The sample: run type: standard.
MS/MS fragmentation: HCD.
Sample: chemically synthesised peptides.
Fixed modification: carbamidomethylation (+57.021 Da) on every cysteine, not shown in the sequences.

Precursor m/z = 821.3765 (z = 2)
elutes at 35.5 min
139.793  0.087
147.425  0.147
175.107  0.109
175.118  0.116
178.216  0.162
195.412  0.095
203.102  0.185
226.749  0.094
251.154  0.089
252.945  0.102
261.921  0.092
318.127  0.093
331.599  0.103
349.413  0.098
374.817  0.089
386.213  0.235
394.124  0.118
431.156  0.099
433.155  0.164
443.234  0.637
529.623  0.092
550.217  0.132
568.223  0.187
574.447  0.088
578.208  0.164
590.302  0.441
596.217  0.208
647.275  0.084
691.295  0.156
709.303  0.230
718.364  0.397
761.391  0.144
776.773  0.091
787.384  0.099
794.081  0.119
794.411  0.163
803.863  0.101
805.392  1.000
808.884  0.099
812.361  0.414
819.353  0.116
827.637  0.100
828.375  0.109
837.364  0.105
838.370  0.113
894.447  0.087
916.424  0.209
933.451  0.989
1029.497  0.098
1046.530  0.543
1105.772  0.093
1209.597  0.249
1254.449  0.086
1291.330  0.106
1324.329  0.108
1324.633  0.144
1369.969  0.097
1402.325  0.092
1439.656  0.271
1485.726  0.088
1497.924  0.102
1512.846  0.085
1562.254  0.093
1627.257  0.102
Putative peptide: TTDDYLQSQFGPNR
Confidence: almost certain, 99%
PTMs: none
Formula: C70H104N20O26
Calculated mass: 1640.7431 Da
Mass error: -2.8 ppm
Intensity explained: 63%
Bonds covered: 11 of 13
Neutral mass: 1640.738 Da
Ions assigned: [(805.392, "y7"), (933.451, "y8"), (443.234, "y4"), (1046.530, "y9"), (590.302, "y5"), (718.364, "y6"), (1439.656, "y12"), (1209.597, "y10"), (386.213, "y3"), (709.303, "b6"), (916.424, "y8-17"), (596.217, "b5"), (568.223, "a5"), (203.102, "b2"), (578.208, "b5-18"), (433.155, "b4"), (691.295, "b6-18"), (1324.633, "y11"), (394.124, "internal DDY"), (175.118, "y1"), (819.353, "b7-18"), (838.370, "b7 isotope"), (175.107, "a2"), (837.364, "b7"), (787.384, "y7-18"), (318.127, "b3")]